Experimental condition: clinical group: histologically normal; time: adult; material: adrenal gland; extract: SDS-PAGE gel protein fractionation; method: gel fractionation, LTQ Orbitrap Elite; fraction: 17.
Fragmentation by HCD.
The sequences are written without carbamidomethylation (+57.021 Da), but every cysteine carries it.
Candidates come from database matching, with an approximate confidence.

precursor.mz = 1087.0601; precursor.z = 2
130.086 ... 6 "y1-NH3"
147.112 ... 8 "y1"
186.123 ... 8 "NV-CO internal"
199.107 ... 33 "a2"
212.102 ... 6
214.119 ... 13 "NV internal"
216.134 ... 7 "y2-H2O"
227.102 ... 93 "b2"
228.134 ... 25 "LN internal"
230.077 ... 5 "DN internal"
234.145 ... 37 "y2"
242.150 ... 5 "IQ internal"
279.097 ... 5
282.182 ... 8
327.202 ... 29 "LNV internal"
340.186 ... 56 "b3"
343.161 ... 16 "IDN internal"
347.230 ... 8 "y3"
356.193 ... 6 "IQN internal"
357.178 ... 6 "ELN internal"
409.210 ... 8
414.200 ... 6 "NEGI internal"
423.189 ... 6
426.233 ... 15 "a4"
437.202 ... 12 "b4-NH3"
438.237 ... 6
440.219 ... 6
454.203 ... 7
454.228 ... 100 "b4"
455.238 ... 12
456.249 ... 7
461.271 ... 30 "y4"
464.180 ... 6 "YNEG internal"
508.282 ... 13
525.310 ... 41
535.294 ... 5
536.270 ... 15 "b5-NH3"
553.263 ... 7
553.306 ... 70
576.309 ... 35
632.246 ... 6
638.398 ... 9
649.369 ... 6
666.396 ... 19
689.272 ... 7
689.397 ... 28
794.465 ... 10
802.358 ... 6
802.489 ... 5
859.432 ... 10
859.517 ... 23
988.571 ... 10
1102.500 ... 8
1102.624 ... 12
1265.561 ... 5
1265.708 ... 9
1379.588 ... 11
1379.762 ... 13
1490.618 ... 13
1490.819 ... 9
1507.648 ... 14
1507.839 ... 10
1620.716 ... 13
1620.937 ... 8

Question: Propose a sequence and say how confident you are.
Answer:
* PELNVIQNYNEGIIDNLSK 0.99

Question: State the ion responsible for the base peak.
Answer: m/z: 454.228 | Ion: b4 | Description: the first 4 residues (PELN), charge 1+

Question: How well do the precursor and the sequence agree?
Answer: That is an error of -0.3 ppm, since the calculated m/z is 1087.0604.

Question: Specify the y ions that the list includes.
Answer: y1, y2, y3 and y4.